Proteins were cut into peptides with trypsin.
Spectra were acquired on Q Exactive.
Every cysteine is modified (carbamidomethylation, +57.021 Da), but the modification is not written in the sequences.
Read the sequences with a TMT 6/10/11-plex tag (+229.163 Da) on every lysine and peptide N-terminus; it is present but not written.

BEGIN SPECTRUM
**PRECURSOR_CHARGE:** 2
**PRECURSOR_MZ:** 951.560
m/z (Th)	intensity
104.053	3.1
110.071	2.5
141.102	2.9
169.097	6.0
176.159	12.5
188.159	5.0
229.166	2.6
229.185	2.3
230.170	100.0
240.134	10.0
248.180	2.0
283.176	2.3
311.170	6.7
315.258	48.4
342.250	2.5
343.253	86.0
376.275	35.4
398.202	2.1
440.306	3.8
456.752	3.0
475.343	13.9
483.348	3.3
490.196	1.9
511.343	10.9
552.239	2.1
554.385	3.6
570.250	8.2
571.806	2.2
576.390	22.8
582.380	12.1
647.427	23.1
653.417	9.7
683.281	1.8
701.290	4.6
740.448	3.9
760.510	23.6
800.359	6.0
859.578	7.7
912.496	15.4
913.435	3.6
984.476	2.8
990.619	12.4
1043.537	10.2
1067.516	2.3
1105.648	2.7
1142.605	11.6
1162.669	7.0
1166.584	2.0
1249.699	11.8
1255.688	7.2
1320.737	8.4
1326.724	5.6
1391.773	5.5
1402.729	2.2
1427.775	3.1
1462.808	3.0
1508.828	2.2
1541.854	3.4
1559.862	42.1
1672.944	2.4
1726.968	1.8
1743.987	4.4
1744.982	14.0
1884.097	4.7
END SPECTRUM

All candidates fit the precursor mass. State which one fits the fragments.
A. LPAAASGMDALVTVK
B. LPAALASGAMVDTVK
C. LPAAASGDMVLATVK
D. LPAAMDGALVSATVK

LPAAASGDMVLATVK, listed as C. In terms of matched b and y ions, the counts are 20 for A, 13 for B, 26 for C and 15 for D.

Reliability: confident, 99%
Fragment assignments:
immonium M: 104.05
internal-PA-CO: 141.10
internal-PA: 169.10
tag ion: 230.17
internal-PAA: 240.13
internal-PAAA: 311.17
a1: 315.26
b1: 343.25
y1: 376.28
internal-PAAAS: 398.20
b2: 440.31
y2: 475.34
a3: 483.35
b3: 511.34
a4: 554.39
y3: 576.39
b4: 582.38
y4: 647.43
b5: 653.42
b6: 740.45
y5: 760.51
y6: 859.58
b8: 912.50
y7: 990.62
b9: 1043.54
y8: 1105.65
b10: 1142.61
y9: 1162.67
y10: 1249.70
b11: 1255.69
y11: 1320.74
b12: 1326.72
y12: 1391.77
b13: 1427.78
y13: 1462.81
b14-H2O: 1508.83
y14-H2O: 1541.85
y14: 1559.86